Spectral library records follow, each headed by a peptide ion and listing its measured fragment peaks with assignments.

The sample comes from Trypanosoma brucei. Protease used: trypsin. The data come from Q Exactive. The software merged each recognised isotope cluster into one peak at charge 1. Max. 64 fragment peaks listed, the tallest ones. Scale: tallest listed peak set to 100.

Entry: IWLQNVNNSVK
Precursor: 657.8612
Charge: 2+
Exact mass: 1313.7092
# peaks
101.0716[15] = imm Q|102.0557[15]|110.0719[15]|120.0815[19]|129.1026[61] = y1-H2O|130.0653[7]|130.0865[15] = y1-NH3|132.0814[11]|136.0759[70]|141.1023[91]
147.1135[22] = y1|158.0926[16]|159.0793[5]|159.0924[32] = imm W|159.1129[13]|169.1341[19]|171.1131[5]|175.1193[52]|186.0878[10]|187.0874[21]
187.1073[6]|187.1443[7]|197.1297[6]|198.0880[25]|209.0924[5]|216.0984[7]|217.1368[14]|226.1195[19]|228.1351[13]|235.1075[7]
242.1512[13]|244.0925[24]|244.1662[11]|255.1494[8]|272.1761[79] = a2|297.1207[6]|300.1712[88] = b2|323.1366[6]|351.1674[12]|379.1648[7]
382.2112[7]|398.1350[6]|413.2553[5] = b3|430.2446[38]|447.2580[7] = y4|560.2817[8]|561.2945[35] = y5|637.3304[39]|660.3663[12] = y6|717.3720[6]
745.4167[6]|752.3552[12]|774.4137[47] = y7|816.4420[15]|823.3942[72]|852.4172[6]|885.4490[16] = y8-NH3|887.4774[6]|902.4726[41] = y8|925.5116[7]
936.4791[52]|998.5334[14] = y9-NH3|1015.5542[100] = y9|1295.7043[21]
Chance of being right: 99%